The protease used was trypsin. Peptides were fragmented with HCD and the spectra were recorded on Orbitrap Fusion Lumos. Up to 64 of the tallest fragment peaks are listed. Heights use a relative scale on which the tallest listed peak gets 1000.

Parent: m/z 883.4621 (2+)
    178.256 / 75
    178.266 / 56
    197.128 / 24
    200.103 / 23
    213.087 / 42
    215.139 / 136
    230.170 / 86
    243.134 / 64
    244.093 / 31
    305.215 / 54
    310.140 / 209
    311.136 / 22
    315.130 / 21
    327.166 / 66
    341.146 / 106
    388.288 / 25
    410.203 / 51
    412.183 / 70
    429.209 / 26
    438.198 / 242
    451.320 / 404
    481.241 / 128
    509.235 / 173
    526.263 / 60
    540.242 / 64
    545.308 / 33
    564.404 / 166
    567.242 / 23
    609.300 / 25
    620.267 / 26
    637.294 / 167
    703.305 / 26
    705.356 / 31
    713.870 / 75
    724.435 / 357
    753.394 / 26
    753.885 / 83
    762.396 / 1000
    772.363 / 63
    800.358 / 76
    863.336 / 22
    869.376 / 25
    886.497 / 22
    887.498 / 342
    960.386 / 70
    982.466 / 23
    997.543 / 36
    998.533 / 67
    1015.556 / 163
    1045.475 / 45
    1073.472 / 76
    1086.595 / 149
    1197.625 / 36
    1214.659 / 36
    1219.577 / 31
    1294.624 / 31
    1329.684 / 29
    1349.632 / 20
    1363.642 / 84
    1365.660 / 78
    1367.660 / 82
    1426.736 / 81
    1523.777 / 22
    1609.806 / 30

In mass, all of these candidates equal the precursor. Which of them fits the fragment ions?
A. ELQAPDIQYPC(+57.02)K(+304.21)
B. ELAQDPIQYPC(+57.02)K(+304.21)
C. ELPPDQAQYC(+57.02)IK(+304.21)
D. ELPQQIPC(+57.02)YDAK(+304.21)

The answer is C.

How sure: 99%
Peak annotations: 200.103 int QA; 213.087 int PD; 215.139 a2+; 243.134 b2+; 244.093 int DQ; 305.215 cleaved tag; 310.140 int PPD; 315.130 int DQA; 341.146 int PDQ; 412.183 int PDQA; 438.198 int PPDQ; 451.320 y1+; 509.235 int PPDQA; 540.242 int PDQAQ; 564.404 y2+; 637.294 int PPDQAQ; 703.305 int PDQAQY; 705.356 y9-NH3++; 713.870 y9++; 724.435 y3+; 753.394 y10-H2O++; 753.885 y10-NH3++; 762.396 y10++; 887.498 y4+; 998.533 y5-NH3+; 1015.556 y5+; 1086.595 y6+; 1197.625 y7-NH3+; 1214.659 y7+; 1329.684 y8+; 1426.736 y9+; 1523.777 y10+